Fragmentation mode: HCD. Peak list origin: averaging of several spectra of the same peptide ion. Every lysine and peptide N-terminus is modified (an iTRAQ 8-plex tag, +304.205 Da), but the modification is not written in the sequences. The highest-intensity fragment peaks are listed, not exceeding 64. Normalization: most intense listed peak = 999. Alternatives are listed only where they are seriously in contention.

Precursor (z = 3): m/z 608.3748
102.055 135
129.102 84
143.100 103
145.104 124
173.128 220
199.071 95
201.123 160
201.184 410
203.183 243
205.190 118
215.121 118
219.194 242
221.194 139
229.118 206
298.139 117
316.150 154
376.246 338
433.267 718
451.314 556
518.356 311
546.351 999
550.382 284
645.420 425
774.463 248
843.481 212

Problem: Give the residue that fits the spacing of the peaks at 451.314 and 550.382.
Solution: The spacing of 99.068 matches valine (V), whose residue mass is 99.068.

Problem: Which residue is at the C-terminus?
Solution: Lysine (K).

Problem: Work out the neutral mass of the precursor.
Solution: 1822.103 Da, calculated as (m/z − 1.00728) × 3.

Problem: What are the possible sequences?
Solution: AGIVESLDALVK (near certain)

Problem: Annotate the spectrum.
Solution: 102.06 immonium E, 173.13 int(SL-CO), 201.12 int(SL), 229.12 int(VE), 298.14 int(VES-H2O), 316.15 int(VES), 376.25 b1, 433.27 b2, 451.31 y1, 518.36 a3, 546.35 b3, 550.38 y2, 645.42 b4, 774.46 b5, 843.48 b6-H2O

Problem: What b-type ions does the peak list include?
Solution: b1, b2, b3, b4 and b5.

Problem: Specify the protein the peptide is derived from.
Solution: Protein disulfide-isomerase like 2-1 (PDIL2-1, O22263), residues 263 to 274.

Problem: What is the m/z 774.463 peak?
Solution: m/z 774.463: b5, the first 5 residues (AGIVE), charge 1+.